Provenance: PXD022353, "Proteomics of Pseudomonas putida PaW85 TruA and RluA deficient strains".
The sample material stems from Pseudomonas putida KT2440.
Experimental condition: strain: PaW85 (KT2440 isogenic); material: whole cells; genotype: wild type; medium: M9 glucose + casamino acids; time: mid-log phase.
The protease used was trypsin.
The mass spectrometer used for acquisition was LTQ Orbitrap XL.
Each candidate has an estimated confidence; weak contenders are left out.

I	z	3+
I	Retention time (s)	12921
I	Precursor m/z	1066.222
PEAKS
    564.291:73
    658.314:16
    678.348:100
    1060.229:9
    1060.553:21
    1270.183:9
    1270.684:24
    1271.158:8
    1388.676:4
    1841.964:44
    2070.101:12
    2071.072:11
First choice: GRSELDRVVDIDGGLLLSGGTLYVSTYQGR
Confidence: 60%
Measured neutral mass: 3195.644 Da
Explained peaks: 678.348: b12²⁺; 564.291: b10²⁺; 1841.964: y18; 1270.684: y24²⁺ M+1; 1060.553: precursor-NH3³⁺; 658.314: b6; 2070.101: y20; 1270.183: y24²⁺; 1060.229: precursor-H2O³⁺; 1388.676: y13